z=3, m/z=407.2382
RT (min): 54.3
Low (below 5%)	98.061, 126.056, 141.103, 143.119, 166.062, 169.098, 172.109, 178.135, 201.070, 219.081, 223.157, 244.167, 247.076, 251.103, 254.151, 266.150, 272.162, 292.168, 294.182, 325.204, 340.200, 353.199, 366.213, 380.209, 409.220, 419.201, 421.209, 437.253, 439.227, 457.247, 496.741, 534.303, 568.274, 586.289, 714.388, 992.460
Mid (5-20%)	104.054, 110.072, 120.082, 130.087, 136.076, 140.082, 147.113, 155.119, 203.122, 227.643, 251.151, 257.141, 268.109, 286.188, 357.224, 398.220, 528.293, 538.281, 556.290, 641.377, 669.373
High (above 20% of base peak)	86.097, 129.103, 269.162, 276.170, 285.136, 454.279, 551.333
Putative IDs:
#1 FHLTGIPPAPR(me) - fairly high
Theoretical neutral mass: 1218.6873 Da
Precursor mass error: +4.5 ppm
Matched intensity: 70%
Bonds covered: 7 of 10
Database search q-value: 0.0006
From protein: Chaperone protein DnaK (hsp70, Q1Q6N6)
Residues: 433-443
Organism: Kuenenia stuttgartiensis
Residues the ladder does not order: F1-H2, T4-G5, P10-R11
Marked peaks:
| m/z | ion |
|---|---|
| 286.188 | y2+ |
| 357.224 | y3+ |
| 454.279 | y4+ |
| 227.643 | y4++ |
| 551.333 | y5+ |
| 276.170 | y5++ |
| 285.136 | b2+ |
| 398.220 | b3+ |
| 556.290 | b5+ |
| 669.373 | b6+ |
| 172.109 | y1-NH3+ |
| 269.162 | y2-NH3+ |
| 340.200 | y3-NH3+ |
| 437.253 | y4-NH3+ |
| 534.303 | y5-NH3+ |
| 380.209 | b3-H2O+ |
| 538.281 | b5-H2O+ |
| 257.141 | a2+ |
| 528.293 | a5+ |
| 641.377 | a6+ |
| 141.103 | int. PA-CO |
| 169.098 | int. PA |
| 223.157 | int. HL-CO |
| 251.151 | int. HL |
| 254.151 | int. LTG-H2O |
| 266.150 | int. PPA |
| 272.162 | int. LTG |
| 409.220 | int. HLTG |
| 86.097 | immonium L/I |
| 110.072 | immonium H |
| 120.082 | immonium F |

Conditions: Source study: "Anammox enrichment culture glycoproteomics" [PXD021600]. The study's record names Candidatus Kuenenia stuttgartensis and Candidatus Brocadia sapporoensis. Sample conditions: material: enrichment culture biomass. Proteolytic enzyme: trypsin. Peptides were fragmented with HCD and the spectra were recorded on Q Exactive.